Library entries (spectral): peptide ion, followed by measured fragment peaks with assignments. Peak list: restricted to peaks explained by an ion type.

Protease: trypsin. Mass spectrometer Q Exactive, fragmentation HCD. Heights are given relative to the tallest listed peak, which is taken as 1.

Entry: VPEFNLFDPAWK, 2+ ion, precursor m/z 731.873
1266.615	0.107 (y10)
1137.572	0.181 (y9)
990.504	0.129 (y8)
962.462	0.101 (b8)
876.460	0.085 (y7)
763.377	0.161 (y6)
700.367	0.049 (b6)
682.338	0.122 (y11^2)
616.309	0.101 (y5)
601.298	0.095 (internal PEFNL)
587.282	0.049 (b5)
501.282	1.000 (y4)
488.214	0.118 (internal PEFN)
404.229	0.069 (y3)
375.202	0.059 (internal FNL)
374.171	0.160 (internal PEF)
355.176	0.115 (internal PAW)
333.192	0.384 (y2)
326.171	0.122 (b3)
316.165	0.073 (y2-NH3)
262.118	0.078 (internal FN)
228.134	0.046 (internal NL)
227.102	0.580 (internal PE)
199.108	0.308 (internal PE-CO)
197.128	0.214 (b2)
169.133	0.233 (a2)
169.097	0.157 (internal PA)
159.092	0.517 (immonium W)
147.113	0.390 (y1)
141.102	0.060 (internal PA-CO)
130.086	0.223 (y1-NH3)
129.102	0.252 (y1-H2O)
120.081	0.173 (immonium F)
102.055	0.075 (immonium E)
P(correct): 99%

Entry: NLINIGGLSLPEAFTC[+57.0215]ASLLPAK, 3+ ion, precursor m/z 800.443
1404.718	0.205 (y13)
1178.627	0.101 (y11)
1107.584	0.116 (y10)
960.514	0.200 (y9)
864.499	0.074 (b9-H2O)
859.471	0.121 (y8)
702.863	0.090 (y13^2)
699.438	0.086 (y7)
628.403	0.088 (y6)
568.344	0.153 (b5)
455.260	0.231 (b4)
445.208	0.077 (internal PEAF)
428.286	0.194 (y4)
341.218	0.313 (b3)
315.202	1.000 (y3)
298.139	0.235 (internal PEA)
228.134	0.488 (b2)
227.175	0.071 (internal LI)
227.102	0.342 (internal PE)
218.150	0.149 (y2)
211.144	0.111 (internal LP)
201.123	0.141 (y2-NH3)
200.139	0.441 (a2)
199.180	0.109 (internal LI-CO)
199.107	0.185 (internal PE-CO)
183.149	0.123 (internal LP-CO)
169.097	0.117 (internal PA)
P(correct): 90%

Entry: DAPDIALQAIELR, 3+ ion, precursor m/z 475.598
1141.658	0.065 (y10)
1026.630	0.054 (y9)
913.546	0.156 (y8)
842.508	0.118 (y7)
729.425	0.295 (y6)
712.398	0.221 (y6-NH3)
638.349	0.057 (internal PDIALQ)
601.366	0.780 (y5)
583.272	0.133 (b6)
530.329	0.436 (y4)
512.235	0.108 (b5)
510.292	0.153 (internal PDIAL)
494.224	0.059 (b5-H2O)
484.241	0.038 (a5)
417.245	0.458 (y3)
399.236	0.041 (y3-H2O)
399.150	0.068 (b4)
397.208	0.503 (internal APDI)
356.211	0.112 (y6-H2O^2)
326.171	0.439 (internal PDI)
314.170	0.044 (internal AIE)
313.186	0.064 (internal ALQ)
300.155	0.063 (internal DIA)
296.160	0.035 (internal AIE-H2O)
288.203	0.601 (y2)
284.124	0.081 (b3)
271.176	0.098 (y2-NH3)
265.668	0.085 (y4^2)
243.134	0.066 (internal IE)
242.149	0.075 (internal LQ)
229.118	0.051 (internal DI)
215.139	0.063 (internal IE-CO)
213.087	0.852 (internal PD)
201.123	0.073 (internal DI-CO)
187.071	0.268 (b2)
185.128	0.153 (internal IA)
185.092	0.137 (internal PD-CO)
175.119	0.353 (y1)
159.076	1.000 (a2)
158.092	0.126 (y1-NH3)
157.133	0.187 (internal IA-CO)
102.055	0.044 (immonium E)
101.071	0.373 (immonium Q)
P(correct): 99%

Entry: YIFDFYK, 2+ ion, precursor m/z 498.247
832.421	0.027 (y6)
719.338	0.148 (y5)
572.270	0.036 (y4)
457.244	0.092 (y3)
410.170	0.093 (internal FDF)
376.186	0.023 (internal IFD)
310.175	0.142 (y2)
292.164	0.018 (y2-H2O)
277.154	0.034 (b2)
263.102	0.098 (internal FD)
249.159	0.437 (a2)
235.107	0.025 (internal FD-CO)
147.113	0.159 (y1)
136.076	1.000 (immonium Y)
130.086	0.080 (y1-NH3)
129.102	0.187 (y1-H2O)
120.081	0.354 (immonium F)
101.107	0.014 (immonium K)
86.097	0.997 (immonium L/I)
84.081	0.148 (immonium K-NH3)
P(correct): 99%